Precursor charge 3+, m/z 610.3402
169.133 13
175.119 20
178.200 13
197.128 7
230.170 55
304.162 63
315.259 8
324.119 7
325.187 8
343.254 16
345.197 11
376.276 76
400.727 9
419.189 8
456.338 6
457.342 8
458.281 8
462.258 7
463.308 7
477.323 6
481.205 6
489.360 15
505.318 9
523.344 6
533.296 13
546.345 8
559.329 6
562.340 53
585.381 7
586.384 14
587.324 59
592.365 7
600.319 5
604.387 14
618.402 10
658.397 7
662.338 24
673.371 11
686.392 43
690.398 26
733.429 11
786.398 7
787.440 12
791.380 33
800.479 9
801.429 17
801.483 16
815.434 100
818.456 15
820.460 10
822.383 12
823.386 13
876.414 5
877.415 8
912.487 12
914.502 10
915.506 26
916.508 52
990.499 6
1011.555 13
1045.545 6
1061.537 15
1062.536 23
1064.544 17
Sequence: [TMT6plex]-DIEVEPVQQGEK[TMT6plex]
How sure: 99%
Chemical formula: C74[13C]8H135N17[15N]2O27; Calculated mass: 1827.9984 Da; Precursor mass error: +0.2 ppm; Bonds covered: 11 of 11; Species: Mus musculus; Precursor neutral mass: 1827.999 Da; Stretches of unproven order: none
Labelled peaks: {"int PV-CO": 169.133, "int PV": 197.128, "intact tag": 230.170, "int PVQ": 325.187, "b1": 345.197, "y1": 376.276, "y5-H2O(2+)": 400.727, "b2": 458.281, "y2": 505.318, "a3": 559.329, "y3": 562.340, "b3": 587.324, "a4": 658.397, "y4-NH3": 673.371, "b4": 686.392, "y4": 690.398, "a5": 787.440, "y5-NH3": 801.429, "b5": 815.434, "y5": 818.456, "b6": 912.487, "b7": 1011.555}

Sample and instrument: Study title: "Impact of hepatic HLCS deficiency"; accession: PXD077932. The sample was sourced from Mus musculus. The sample: run type: fraction series; material: liver; genotype: Hlcs floxed; time: 24 h fasted; tmt mix: eGFP-injected control and iCre-injected Hlcs liver knockout; fraction: 22. Cleavage enzyme: trypsin. The fragmentation method was HCD, and the measurements were made on Orbitrap Fusion Lumos.